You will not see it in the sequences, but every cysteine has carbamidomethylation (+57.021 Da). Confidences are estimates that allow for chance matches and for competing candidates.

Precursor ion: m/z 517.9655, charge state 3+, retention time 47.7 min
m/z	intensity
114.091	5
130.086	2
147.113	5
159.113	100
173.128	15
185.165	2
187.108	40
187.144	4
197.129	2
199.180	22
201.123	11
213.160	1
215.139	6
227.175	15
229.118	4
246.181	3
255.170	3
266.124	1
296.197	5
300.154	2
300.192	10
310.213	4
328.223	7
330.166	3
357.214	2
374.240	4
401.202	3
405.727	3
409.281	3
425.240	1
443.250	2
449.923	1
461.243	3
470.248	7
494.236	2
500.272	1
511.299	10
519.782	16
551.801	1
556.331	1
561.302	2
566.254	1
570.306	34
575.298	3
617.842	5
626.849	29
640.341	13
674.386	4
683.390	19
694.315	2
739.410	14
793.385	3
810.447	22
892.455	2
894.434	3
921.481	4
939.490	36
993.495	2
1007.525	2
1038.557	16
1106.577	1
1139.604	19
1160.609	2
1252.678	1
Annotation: a2 159.113, b2 187.108, y8 939.490, y10++ 570.306, y11++ 626.849, y7 810.447, internal IL-CO 199.180, y10 1139.604, y12++ 683.390, y9 1038.557, y9++ 519.782, internal IL 227.175, internal TV-CO 173.128, y6 739.410, y5 640.341, internal TV 201.123, b3 300.192, y4 511.299, y8++ 470.248, internal ILT 328.223, internal LT 215.139, y11-H2O++ 617.842, y1 147.113, y8-H2O 921.481, y12-H2O++ 674.386, internal ILT-H2O 310.213, internal LT-CO 187.144, internal VE 229.118, y3 374.240, y7++ 405.727, internal TVE 330.166, internal TVEA 401.202, y8-H2O++ 461.243, y2 246.181, internal LTVE 443.250, internal LT-H2O 197.129, y3-NH3 357.214, internal VI-CO 185.165, internal VEA 300.154, internal VEHQ 494.236, y10-H2O++ 561.302, y1-NH3 130.086, internal HQ 266.124, internal VI 213.160, y11 1252.678
Proposed sequence: SVILTVEAVEHQVK
Certainty: 99%
PTMs: none | Precursor mass error: +5.1 ppm | Matched intensity: 92% | Backbone bonds with an ion: 12 of 13 | Source protein: Titin (TTN, Q8WZ42) | Species: Homo sapiens | Observed mass: 1550.875 Da

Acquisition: Species: Homo sapiens. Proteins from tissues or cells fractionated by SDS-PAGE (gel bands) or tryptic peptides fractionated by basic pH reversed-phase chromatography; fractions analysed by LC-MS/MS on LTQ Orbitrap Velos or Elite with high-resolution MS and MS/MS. Sample details: clinical group: histologically normal; time: adult; material: heart; extract: basic reversed-phase peptide fractionation; method: basic reversed-phase fractionation, LTQ Orbitrap Velos; fraction: 09. Fragmentation technique: HCD.